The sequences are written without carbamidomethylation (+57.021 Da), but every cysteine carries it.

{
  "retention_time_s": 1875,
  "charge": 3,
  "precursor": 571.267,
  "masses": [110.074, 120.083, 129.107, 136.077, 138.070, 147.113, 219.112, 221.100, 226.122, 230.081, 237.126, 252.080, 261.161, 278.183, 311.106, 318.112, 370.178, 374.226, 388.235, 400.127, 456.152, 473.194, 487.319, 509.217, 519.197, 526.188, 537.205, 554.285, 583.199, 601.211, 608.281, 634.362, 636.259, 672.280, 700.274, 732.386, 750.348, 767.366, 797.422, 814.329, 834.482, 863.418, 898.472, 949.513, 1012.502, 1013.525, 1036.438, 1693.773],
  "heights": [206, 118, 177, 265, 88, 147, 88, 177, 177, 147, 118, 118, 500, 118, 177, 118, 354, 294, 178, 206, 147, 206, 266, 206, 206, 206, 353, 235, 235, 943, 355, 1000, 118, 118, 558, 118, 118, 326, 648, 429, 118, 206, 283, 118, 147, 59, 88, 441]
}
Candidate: HM[Oxidation]DGSGVNTYM[Oxidation]LINK
Posterior probability: 0.99
Chemical formula: C71H114N20O25S2; Calculated monoisotopic mass: 1710.7705 Da; Explained intensity: 50%; Bonds covered: 8 of 14; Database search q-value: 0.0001; Measured neutral mass: 1710.779 Da; Order taken from the database: H1-D3, G4-G6, L12-N14
Identified fragments: 110.074: immonium H | 136.077: immonium Y | 147.113: y1 | 311.106: internal-YM[Oxidation] | 400.127: b3 | 487.319: y4 | 537.205: b6-CH4SO | 583.199: b6-H2O | 601.211: b6 | 634.362: y5 | 672.280: a7 | 700.274: b7 | 797.422: y6 | 814.329: b8 | 898.472: y7 | 1012.502: y8

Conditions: The material is from Arabidopsis thaliana. The study examines how the Raf-like kinases Raf36 and Raf22, which act downstream of SnRK2 kinases, shape abscisic acid (ABA) signalling in Arabidopsis. Phosphoproteomes of wild-type and raf22raf36-1 double mutant plants were compared to find proteins phosphorylated downstream of these kinases. Cleavage enzyme: trypsin. The mass spectrometer was TripleTOF 5600.